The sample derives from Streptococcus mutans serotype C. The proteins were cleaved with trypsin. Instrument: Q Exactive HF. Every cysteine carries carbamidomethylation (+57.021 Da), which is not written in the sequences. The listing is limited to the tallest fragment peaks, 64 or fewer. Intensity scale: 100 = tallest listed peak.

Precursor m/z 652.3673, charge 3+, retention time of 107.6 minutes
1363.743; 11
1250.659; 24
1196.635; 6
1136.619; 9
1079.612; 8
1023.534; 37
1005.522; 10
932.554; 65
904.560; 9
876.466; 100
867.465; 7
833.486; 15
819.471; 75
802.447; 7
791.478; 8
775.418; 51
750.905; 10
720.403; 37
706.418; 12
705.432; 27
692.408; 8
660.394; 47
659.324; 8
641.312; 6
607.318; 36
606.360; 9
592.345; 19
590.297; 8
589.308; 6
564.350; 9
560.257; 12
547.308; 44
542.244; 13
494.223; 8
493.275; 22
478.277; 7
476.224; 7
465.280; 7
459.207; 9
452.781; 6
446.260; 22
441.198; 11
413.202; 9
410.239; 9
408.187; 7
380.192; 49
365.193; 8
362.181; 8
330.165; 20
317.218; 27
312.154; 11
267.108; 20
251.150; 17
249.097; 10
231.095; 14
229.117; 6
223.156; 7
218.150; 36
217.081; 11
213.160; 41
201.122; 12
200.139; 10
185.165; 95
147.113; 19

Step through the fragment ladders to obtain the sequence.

For precursor m/z 652.3673 and charge 3+: neutral mass 1954.080 Da.

Start at 19.018 (water plus a proton) and follow the y series from the C-terminus:
y1 147.113: +128.095 = K
y2 218.150: +71.037 = A
y3 317.218: +99.068 = V
y4 446.260: +129.042 = E
y5 547.308: +101.048 = T
y6 660.394: +113.086 = L/I
y7 775.418: +115.024 = D
y8 876.466: +101.048 = T
y9 1023.534: +147.068 = F
y10 1136.619: +113.085 = L/I
y11 1250.659: +114.040 = N
y12 1363.743: +113.084 = L/I
From the last y ion up to MH+: 591.34 = a gap that this step does not resolve

b series, N-terminal end first, starting from the mass of a proton (1.007):
b2 213.160: +212.153 = perhaps L/I + V (order unknown)
b ion 592.345: +379.185 = a gap that this step does not resolve
b ion 705.432: +113.087 = L/I
b ion 819.471: +114.039 = N
b ion 932.554: +113.083 = L/I

Sequence with mass gaps: <gap 212.153><gap 379.185>LNLFTDLTEVAK. Mass does not tell L from I, so L stands for either.

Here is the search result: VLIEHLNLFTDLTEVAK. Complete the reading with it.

The gap of 212.153 is VL, calculated 212.152.
The gap of 379.185 is IEH, calculated 379.186.
Total: 1954.078 Da calculated, 1954.080 Da from the precursor.

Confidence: firm
Peak labels: y8+ = 876.466, a2+ = 185.165, b7+ = 819.471, b8+ = 932.554, y7+ = 775.418, internal IEH = 380.192, y6+ = 660.394, y5+ = 547.308, b2+ = 213.160, y9+ = 1023.534, y2+ = 218.150, y3+ = 317.218, b6+ = 705.432, y11+ = 1250.659, y4+ = 446.260, internal LIEH = 493.275, internal TDL = 330.165, internal EH = 267.108, b5+ = 592.345, y1+ = 147.113, internal HL = 251.150, internal TE = 231.095, y2-NH3+ = 201.122, y12+ = 1363.743, internal TD = 217.081, internal TDL-H2O = 312.154, y13++ = 750.905, y2-H2O+ = 200.139, y9-H2O+ = 1005.522, internal EH-H2O = 249.097, y10+ = 1136.619, a8+ = 904.560, b7++ = 410.239, internal DLTE = 459.207, a5+ = 564.350, a7+ = 791.478, internal HLN = 365.193, internal IEH-H2O = 362.181, internal HLNL = 478.277, internal HL-CO = 223.156, b7-NH3+ = 802.447, internal DL = 229.117